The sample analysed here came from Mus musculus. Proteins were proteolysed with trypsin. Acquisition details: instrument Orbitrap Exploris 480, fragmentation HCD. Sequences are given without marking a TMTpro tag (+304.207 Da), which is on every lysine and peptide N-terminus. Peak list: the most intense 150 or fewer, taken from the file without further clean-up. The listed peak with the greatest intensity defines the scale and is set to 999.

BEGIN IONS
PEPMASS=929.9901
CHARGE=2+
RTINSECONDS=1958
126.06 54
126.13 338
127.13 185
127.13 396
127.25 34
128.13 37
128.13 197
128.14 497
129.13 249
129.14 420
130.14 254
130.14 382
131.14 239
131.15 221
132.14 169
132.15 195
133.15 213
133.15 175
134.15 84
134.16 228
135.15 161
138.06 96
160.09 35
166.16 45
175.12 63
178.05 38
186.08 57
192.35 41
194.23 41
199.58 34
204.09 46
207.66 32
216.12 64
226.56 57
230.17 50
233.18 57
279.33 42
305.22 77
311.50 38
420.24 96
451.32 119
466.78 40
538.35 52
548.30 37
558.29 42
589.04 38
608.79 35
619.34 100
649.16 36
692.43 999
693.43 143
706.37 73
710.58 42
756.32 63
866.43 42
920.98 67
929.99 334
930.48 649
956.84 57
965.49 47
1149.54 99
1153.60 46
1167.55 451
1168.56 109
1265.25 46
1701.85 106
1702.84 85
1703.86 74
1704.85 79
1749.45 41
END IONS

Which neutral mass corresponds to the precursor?
It comes to 1857.966 Da, via (m/z − 1.00728) × 2.

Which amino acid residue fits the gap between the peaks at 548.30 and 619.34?
The two peaks differ by 71.04; this matches alanine (A), residue mass 71.04.

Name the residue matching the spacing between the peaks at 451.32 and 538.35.
gap=87.03; residue=serine (S); residue mass=87.03

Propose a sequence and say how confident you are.
DQASGTTSDPGSK
Assignment confidence: 99%

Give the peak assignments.
126.13: tag reporter
127.13: tag reporter
127.13: tag reporter
128.13: tag reporter
128.13: tag reporter
128.14: tag reporter
129.13: tag reporter
129.14: tag reporter
130.14: tag reporter
130.14: tag reporter
131.14: tag reporter
131.15: tag reporter
132.14: tag reporter
132.15: tag reporter
133.15: tag reporter
133.15: tag reporter
134.15: tag reporter
134.16: tag reporter
135.15: tag reporter
305.22: intact tag
420.24: b1
451.32: y1
538.35: y2
548.30: b2
619.34: b3
692.43: y4
693.43: y4 iso1
706.37: b4
920.98: precursor-H2O++
929.99: precursor++
965.49: b7
1149.54: b9-H2O
1153.60: y9
1167.55: b9
1168.56: b9 iso1

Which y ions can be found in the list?
y1, y2, y4 and y9.

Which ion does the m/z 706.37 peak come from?
m/z: 706.37 | Ion: b4 | Description: the first 4 residues (DQAS), charge 1+

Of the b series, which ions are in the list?
b1, b2, b3, b4, b7 and b9.

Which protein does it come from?
Membrane-associated phosphatidylinositol transfer protein 2 (Pitpnm2, Q6ZPQ6), residues 276 to 288.